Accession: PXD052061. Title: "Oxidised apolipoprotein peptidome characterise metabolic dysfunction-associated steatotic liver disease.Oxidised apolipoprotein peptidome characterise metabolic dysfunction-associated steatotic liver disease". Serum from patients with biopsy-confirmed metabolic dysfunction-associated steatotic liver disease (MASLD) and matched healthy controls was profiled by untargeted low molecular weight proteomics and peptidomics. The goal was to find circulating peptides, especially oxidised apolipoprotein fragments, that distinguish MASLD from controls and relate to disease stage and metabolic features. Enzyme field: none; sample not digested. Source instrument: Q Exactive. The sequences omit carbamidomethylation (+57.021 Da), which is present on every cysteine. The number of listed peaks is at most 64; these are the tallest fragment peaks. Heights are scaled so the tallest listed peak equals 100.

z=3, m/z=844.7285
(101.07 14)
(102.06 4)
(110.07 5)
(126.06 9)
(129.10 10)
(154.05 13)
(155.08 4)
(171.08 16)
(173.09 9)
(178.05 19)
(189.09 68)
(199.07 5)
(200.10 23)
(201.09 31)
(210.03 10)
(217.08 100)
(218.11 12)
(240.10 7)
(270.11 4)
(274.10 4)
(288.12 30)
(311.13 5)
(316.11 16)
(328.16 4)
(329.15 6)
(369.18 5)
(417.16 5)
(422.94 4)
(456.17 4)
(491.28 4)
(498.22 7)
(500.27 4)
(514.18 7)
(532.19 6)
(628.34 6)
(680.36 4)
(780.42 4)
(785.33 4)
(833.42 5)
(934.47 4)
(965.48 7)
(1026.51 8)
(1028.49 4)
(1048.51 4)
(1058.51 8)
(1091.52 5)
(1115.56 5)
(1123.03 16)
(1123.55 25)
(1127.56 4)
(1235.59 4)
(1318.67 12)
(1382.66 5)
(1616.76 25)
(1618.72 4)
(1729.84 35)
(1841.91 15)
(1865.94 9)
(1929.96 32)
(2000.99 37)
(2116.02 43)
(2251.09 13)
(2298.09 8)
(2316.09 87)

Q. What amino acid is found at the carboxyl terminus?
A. A, that is, alanine.

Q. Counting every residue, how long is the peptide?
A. 23 residues.

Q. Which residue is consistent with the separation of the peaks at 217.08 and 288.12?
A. Gap of 71.04 observed, consistent with residue mass 71.04 for alanine (A).

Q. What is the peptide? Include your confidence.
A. SEAEDASLLSFMQGYM[+15.9949]KHATKTA (very strong)

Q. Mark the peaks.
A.
* 101.07 = immonium Q
* 102.06 = immonium E
* 110.07 = immonium H
* 173.09 = y2-18
* 189.09 = a2
* 199.07 = b2-18
* 201.09 = internal EA
* 217.08 = b2
* 270.11 = b3-18
* 274.10 = internal DAS
* 288.12 = b3
* 316.11 = internal AED
* 417.16 = b4
* 491.28 = y5
* 514.18 = b5-18
* 532.19 = b5
* 628.34 = y6
* 785.33 = b8-18
* 965.48 = y17^2+
* 1026.51 = y19-64^2+
* 1058.51 = y19^2+
* 1123.03 = y20^2+
* 1123.55 = y10
* 1318.67 = y12-64
* 1382.66 = y12
* 1616.76 = y14
* 1729.84 = y15
* 1929.96 = y17
* 2000.99 = y18
* 2116.02 = y19
* 2298.09 = y21-18
* 2316.09 = y21